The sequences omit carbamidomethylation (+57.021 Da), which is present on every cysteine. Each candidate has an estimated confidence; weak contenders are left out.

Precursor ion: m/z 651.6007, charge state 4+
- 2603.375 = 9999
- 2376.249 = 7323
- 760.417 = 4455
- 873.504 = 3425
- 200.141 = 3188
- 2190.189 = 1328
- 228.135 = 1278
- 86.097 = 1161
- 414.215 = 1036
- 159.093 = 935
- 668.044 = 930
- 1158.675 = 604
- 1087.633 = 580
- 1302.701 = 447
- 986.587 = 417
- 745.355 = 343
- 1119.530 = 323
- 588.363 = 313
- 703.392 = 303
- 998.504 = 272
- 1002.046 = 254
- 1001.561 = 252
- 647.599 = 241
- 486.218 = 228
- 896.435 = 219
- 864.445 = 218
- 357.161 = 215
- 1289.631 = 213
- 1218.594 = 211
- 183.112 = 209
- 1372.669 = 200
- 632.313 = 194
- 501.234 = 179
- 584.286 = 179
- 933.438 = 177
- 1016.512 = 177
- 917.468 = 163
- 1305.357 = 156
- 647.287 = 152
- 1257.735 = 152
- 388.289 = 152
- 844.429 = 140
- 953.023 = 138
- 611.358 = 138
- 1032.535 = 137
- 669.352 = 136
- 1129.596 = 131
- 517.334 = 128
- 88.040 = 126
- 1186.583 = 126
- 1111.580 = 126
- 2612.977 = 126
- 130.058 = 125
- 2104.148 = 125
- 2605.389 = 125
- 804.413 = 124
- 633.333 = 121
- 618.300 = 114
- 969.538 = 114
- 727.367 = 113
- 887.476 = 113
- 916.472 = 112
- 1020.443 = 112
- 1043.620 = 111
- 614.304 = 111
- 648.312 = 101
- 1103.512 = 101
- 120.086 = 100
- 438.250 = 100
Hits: {"NLWSTPPDHGAAVVATILGDAELKK": 0.99}
PTMs: none
Chemical formula: C117H187N31O36
Intensity explained: 83%
Bonds covered: 14 of 24
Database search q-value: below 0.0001
Measured neutral mass: 2602.374 Da
Matched peaks: {"86.097": "imm L/I", "88.040": "imm D", "159.093": "imm W", "200.141": "a2", "228.135": "b2", "388.289": "y3", "414.215": "b3", "517.334": "y4", "584.286": "b5-H2O", "588.363": "y5", "668.044": "y20+++", "703.392": "y6", "760.417": "y7", "873.504": "y8", "953.023": "y19++", "986.587": "y9", "1001.561": "y20++", "1087.633": "y10", "1158.675": "y11", "1257.735": "y12", "2190.189": "y22", "2376.249": "y23", "2603.375": "precursor"}

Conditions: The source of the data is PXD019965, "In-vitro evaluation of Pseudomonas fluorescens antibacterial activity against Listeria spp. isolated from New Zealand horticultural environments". Species of origin: Pseudomonas fluorescens. Recorded for this sample: material: cells; medium: BHI broth; time: 24 h growth; extract: whole-cell lysate, tryptic digest. Proteins were subjected to digestion with trypsin. Mass spectrometer used: TripleTOF 6600.